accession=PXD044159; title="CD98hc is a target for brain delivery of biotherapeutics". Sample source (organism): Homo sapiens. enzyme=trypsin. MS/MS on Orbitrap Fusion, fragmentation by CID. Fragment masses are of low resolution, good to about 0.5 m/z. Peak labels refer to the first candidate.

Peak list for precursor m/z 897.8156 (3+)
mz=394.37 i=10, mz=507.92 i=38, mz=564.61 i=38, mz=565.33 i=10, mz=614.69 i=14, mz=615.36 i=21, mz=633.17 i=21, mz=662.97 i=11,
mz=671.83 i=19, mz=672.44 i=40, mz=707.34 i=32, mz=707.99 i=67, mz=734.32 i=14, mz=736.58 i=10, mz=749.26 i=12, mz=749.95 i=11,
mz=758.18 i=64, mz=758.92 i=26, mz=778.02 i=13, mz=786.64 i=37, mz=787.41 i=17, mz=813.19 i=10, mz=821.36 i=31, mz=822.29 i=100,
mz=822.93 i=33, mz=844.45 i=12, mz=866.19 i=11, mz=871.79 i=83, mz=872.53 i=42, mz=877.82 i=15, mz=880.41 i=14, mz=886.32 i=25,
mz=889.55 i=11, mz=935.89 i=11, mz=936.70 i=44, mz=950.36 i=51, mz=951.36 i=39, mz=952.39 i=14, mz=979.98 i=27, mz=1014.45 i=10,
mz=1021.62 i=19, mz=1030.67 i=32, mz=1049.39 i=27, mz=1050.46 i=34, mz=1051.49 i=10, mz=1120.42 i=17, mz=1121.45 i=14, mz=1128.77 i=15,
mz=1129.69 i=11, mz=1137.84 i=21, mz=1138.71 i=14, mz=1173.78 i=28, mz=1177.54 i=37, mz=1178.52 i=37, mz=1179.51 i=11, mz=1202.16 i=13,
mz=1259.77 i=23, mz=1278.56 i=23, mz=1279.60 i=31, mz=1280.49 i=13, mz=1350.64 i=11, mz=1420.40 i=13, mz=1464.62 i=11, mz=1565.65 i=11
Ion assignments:
y(6) 633.17
y(7) 734.32
y(8) 821.36
y(9) 950.36
y(10) 1049.39
y(11) 1120.42
y(12) 1177.54
y(13) 1278.56
b(3)^2 394.37
b(4) 844.45
b(6) 1014.45
b(6)^2 507.92
b(7)^2 564.61
b(9)^2 671.83
b(10)^2 707.34
b(11)^2 758.18
b(12)^2 786.64
b(13)^2 822.29
b(14)^2 871.79
b(15)^2 935.89
b(16)^2 979.98
b(19)^2 1137.84
b(13)-H2O^2 813.19
b(19)-H2O^2 1128.77
y(6)-H2O or b(8)^2 615.36
y(9) 13C 951.36
y(11) 13C 1121.45
Match: (tmt)-K(tmt)AEGVALTNATGAVESTSQAGDR - 0.99
Formula: C106[13C]8H193N31[15N]2O41 | Cleavages seen: 14 of 22 | Precursor neutral mass: 2690.425 Da | Order not fixed by the main ion series: K1-E3, V5-A6, T8-N9, S18-Q19, A20-R23